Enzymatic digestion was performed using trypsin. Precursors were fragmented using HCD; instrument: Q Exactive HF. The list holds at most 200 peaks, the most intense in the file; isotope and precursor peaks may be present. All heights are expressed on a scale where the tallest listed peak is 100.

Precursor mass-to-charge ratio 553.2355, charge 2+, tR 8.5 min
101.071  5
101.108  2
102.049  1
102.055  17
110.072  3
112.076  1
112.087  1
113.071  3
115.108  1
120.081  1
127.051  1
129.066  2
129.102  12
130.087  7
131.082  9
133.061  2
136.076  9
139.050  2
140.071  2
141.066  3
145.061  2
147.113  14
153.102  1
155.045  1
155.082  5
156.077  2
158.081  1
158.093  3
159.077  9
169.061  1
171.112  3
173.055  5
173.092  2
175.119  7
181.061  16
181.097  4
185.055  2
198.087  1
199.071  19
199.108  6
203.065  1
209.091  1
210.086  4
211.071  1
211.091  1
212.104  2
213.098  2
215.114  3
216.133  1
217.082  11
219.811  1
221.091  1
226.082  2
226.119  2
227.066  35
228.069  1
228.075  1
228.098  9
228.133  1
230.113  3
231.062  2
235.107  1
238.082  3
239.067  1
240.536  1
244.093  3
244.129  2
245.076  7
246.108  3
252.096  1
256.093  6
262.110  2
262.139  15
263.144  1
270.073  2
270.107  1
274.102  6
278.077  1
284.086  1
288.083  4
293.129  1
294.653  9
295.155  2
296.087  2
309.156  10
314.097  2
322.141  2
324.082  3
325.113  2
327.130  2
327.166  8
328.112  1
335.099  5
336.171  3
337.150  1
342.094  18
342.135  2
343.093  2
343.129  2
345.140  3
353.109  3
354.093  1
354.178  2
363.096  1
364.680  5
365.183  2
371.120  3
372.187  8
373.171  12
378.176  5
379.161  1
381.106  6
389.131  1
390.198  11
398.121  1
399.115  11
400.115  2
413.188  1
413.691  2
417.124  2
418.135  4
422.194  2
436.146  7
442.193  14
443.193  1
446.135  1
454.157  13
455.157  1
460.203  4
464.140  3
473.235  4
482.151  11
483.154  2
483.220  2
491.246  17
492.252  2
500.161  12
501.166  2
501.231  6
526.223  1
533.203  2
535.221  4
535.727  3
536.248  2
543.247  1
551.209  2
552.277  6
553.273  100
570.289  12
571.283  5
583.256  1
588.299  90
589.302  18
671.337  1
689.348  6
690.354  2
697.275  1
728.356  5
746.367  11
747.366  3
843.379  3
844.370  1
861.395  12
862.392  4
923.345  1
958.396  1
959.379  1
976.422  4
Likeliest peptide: EDDGTPTQDK 99%
Chemical formula: C43H68N12O22; Calculated mass: 1104.4571 Da; Share of listed intensity explained: 58%; Cleavages seen: 9 of 9; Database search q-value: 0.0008; Precursor neutral mass: 1104.456 Da; Order not shown by the fragments: none
Fragment ions: y1 = 147.113, y2 = 262.139, y3 = 390.198, y4 = 491.246, y5 = 588.299, y5++ = 294.653, y6 = 689.348, y7 = 746.367, y8 = 861.395, y9 = 976.422, b2 = 245.076, b4 = 417.124, y1-H2O = 129.102, y1-NH3 = 130.087, y2-H2O = 244.129, y3-H2O = 372.187, y3-NH3 = 373.171, y4-H2O = 473.235, y5-H2O = 570.289, y6-H2O = 671.337, y6-H2O++ = 336.171, y7-H2O = 728.356, y7-H2O++ = 364.680, y8-H2O = 843.379, y8-NH3 = 844.370, y8-H2O++ = 422.194, b2-H2O = 227.066, b3-H2O = 342.094, b4-H2O = 399.115, b5-H2O = 500.161, a1 = 102.055, a2 = 217.082, a4 = 389.131, internal GT-CO = 131.082, internal GT-H2O = 141.066, internal DG-CO = 145.061, internal GT = 159.077, internal TP-CO = 171.112, internal DG = 173.055, internal TP-H2O = 181.097, internal TP = 199.108, internal DD-CO = 203.065, internal TQ-H2O = 212.104, internal TQ = 230.113, internal DD = 231.062, internal QD = 244.093, internal DGT-H2O = 256.093, internal DGT = 274.102, internal DDG = 288.083, internal PTQ-H2O = 309.156, internal TQD-H2O = 327.130, internal PTQ = 327.166, internal TQD = 345.140, internal PTQD = 442.193, Imm-Q = 101.071, Imm-K = 101.108, b2-H2O isotope = 228.069, y2 isotope = 263.144, y5++ isotope = 295.155, b3-H2O isotope = 343.093, y7-H2O++ isotope = 365.183, b4-H2O isotope = 400.115, internal PTQD isotope = 443.193, y4 isotope = 492.252, b5-H2O isotope = 501.166, y5 isotope = 589.302, y6 isotope = 690.354, y7 isotope = 747.366, y8 isotope = 862.392